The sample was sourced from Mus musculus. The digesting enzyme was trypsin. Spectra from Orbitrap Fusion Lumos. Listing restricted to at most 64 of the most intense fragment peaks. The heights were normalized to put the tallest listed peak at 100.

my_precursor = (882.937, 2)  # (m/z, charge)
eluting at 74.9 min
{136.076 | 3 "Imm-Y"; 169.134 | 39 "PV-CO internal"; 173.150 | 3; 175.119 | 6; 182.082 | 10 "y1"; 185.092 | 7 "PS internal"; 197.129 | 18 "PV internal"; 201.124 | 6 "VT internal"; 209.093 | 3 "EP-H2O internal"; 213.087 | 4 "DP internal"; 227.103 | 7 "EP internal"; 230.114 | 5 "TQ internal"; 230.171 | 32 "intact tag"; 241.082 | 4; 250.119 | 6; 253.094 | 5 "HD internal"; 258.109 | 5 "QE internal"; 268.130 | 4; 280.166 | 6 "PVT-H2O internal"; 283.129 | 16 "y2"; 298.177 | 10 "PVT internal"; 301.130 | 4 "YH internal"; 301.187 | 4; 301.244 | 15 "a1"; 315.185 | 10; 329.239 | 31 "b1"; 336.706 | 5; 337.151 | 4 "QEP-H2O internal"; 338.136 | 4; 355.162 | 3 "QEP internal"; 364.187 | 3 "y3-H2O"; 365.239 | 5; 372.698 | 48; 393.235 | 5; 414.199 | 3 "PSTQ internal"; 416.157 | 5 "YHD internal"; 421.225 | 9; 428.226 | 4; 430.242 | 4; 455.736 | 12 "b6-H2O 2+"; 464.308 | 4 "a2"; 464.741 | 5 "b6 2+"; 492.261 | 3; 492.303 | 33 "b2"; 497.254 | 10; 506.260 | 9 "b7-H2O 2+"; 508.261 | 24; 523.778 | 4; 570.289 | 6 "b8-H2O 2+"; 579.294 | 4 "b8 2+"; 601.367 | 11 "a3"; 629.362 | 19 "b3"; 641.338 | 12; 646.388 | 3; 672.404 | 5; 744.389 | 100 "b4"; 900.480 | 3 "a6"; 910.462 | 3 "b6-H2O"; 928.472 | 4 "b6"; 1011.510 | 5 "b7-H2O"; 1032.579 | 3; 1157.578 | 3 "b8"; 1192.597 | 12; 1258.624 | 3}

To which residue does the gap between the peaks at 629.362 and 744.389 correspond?
The residue mass of aspartate (D) is 115.027, which matches the gap of 115.027.

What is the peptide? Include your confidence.
[+229.1629]-VYHDPSTQEPVTY 99%

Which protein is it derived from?
Plectin (Plec, Q9QXS1), residues 3324 to 3336.